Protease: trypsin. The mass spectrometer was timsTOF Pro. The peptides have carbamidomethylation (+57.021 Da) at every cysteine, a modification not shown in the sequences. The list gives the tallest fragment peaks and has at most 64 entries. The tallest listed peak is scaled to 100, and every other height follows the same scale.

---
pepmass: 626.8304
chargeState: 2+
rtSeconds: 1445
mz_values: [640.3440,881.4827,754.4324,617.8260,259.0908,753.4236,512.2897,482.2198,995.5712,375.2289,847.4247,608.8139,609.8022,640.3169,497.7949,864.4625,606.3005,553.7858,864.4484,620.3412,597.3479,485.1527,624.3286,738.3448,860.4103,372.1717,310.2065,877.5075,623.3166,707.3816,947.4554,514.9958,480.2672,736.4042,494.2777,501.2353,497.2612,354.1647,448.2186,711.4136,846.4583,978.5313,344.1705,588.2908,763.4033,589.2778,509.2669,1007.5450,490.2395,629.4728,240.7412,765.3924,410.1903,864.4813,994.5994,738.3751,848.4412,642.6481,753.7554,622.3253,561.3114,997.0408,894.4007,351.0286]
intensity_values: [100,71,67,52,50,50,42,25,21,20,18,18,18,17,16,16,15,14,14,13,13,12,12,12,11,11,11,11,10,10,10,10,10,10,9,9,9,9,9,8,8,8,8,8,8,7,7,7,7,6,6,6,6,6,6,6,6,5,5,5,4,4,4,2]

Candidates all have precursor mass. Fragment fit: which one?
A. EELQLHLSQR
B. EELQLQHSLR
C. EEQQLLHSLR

B (EELQLQHSLR). Matched b and y ion counts: 6 for A, 8 for B and 4 for C.

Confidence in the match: 99%
Fragment matches: y3 (375.2289), y4 (512.2897), y5 (640.3440), y6 (753.4236), y7 (881.4827), y8++ (497.7949), b2 (259.0908), b3 (372.1717), y4-H2O (494.2777), y5-H2O (622.3253), y5-NH3 (623.3166), y6-NH3 (736.4042), y7-NH3 (864.4625), y9-NH3++ (553.7858), b3-H2O (354.1647), b4-H2O (482.2198), b7-H2O (860.4103), b8-H2O (947.4554), a3 (344.1705), prec-H2O++ (617.8260)